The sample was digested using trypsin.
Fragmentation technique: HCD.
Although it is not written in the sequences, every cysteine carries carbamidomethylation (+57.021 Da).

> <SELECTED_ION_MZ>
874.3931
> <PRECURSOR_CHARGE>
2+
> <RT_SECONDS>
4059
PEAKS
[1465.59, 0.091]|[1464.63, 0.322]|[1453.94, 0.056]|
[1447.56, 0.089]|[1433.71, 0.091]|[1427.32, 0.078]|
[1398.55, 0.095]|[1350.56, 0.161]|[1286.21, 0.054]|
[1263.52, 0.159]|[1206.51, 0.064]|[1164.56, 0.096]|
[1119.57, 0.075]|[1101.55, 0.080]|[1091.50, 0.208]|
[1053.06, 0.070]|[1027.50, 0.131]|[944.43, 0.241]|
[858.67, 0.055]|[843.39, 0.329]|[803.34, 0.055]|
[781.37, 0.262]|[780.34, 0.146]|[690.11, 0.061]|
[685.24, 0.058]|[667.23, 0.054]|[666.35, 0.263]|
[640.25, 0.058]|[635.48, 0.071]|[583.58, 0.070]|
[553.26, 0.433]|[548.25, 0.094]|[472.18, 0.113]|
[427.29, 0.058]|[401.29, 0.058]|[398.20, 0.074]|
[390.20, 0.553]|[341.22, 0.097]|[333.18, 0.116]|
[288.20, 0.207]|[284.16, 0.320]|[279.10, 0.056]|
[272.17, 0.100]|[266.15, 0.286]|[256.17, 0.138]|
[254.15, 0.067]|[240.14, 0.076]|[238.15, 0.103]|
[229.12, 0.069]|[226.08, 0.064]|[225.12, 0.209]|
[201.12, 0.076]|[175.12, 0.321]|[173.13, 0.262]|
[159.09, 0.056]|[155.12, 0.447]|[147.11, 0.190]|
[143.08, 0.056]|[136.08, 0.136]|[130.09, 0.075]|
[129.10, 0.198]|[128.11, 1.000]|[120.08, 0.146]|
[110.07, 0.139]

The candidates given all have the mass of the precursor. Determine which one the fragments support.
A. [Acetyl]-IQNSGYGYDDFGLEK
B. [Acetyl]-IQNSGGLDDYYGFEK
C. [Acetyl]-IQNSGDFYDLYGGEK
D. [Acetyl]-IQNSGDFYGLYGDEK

Answer: C
Matched b and y fragment ions: 5 for A, 5 for B, 11 for C and 8 for D.

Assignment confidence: 99%
Fragment annotation: 120.08 -> Imm-F; 128.11 -> a1; 129.10 -> y1-H2O; 130.09 -> y1-NH3; 136.08 -> Imm-Y; 147.11 -> y1; 201.12 -> int(DL-CO); 229.12 -> int(DL); 256.17 -> a2; 266.15 -> b2-H2O; 279.10 -> int(YD); 284.16 -> b2; 333.18 -> y3; 390.20 -> y4; 398.20 -> b3; 553.26 -> y5; 640.25 -> b6-NH3; 666.35 -> y6; 781.37 -> y7; 944.43 -> y8; 1091.50 -> y9; 1464.63 -> y13